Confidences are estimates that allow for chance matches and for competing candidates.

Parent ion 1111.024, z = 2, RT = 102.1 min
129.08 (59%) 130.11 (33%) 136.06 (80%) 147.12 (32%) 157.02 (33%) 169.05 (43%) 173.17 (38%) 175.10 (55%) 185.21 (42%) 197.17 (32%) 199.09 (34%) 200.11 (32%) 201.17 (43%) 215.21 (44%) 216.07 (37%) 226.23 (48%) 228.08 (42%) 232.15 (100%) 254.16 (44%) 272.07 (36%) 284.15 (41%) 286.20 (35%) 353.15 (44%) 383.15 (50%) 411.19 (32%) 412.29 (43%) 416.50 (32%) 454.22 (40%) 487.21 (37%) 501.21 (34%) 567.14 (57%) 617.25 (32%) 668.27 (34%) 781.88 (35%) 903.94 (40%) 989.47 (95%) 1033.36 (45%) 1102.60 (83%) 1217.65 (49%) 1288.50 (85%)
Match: GLTNATFEVADISSFTGYDGR (90%)
Mods: none
Bond coverage: 9 of 20
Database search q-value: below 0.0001
From protein: Thiopurine S-methyltransferase (Tpmt) superfamily protein (MSMEG_2539, A0QVD8)
Location: 90-110
Taxon: Mycolicibacterium smegmatis
Stretches of unproven order: G1-T3, N4-V9, S13-F15, G17-D19
Marked peaks:
129.08 (59%)[unassigned] 130.11 (33%)[unassigned] 136.06 (80%)[imm(Y)] 147.12 (32%)[unassigned] 157.02 (33%)[unassigned] 169.05 (43%)[unassigned] 173.17 (38%)[unassigned] 175.10 (55%)[y1] 185.21 (42%)[unassigned] 197.17 (32%)[unassigned] 199.09 (34%)[unassigned] 200.11 (32%)[unassigned] 201.17 (43%)[unassigned] 215.21 (44%)[unassigned] 216.07 (37%)[unassigned] 226.23 (48%)[unassigned] 228.08 (42%)[unassigned] 232.15 (100%)[y2] 254.16 (44%)[b3-H2O] 272.07 (36%)[b3] 284.15 (41%)[unassigned] 286.20 (35%)[unassigned] 353.15 (44%)[unassigned] 383.15 (50%)[unassigned] 411.19 (32%)[unassigned] 412.29 (43%)[unassigned] 416.50 (32%)[unassigned] 454.22 (40%)[unassigned] 487.21 (37%)[unassigned] 501.21 (34%)[unassigned] 567.14 (57%)[y5] 617.25 (32%)[unassigned] 668.27 (34%)[y6] 781.88 (35%)[unassigned] 903.94 (40%)[unassigned] 989.47 (95%)[y9] 1033.36 (45%)[unassigned] 1102.60 (83%)[y10] 1217.65 (49%)[y11] 1288.50 (85%)[y12]

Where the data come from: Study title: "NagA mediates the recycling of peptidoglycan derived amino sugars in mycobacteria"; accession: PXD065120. The biological material was derived from Mycolicibacterium smegmatis. Experimental condition: material: whole cells; medium: Middlebrook 7H9; time: mid-exponential phase (OD600 0.8); genotype: nagA deletion mutant. Digested with trypsin. The spectra were recorded on Orbitrap Fusion. Low-resolution MS/MS; allow 0.5 m/z on fragment masses.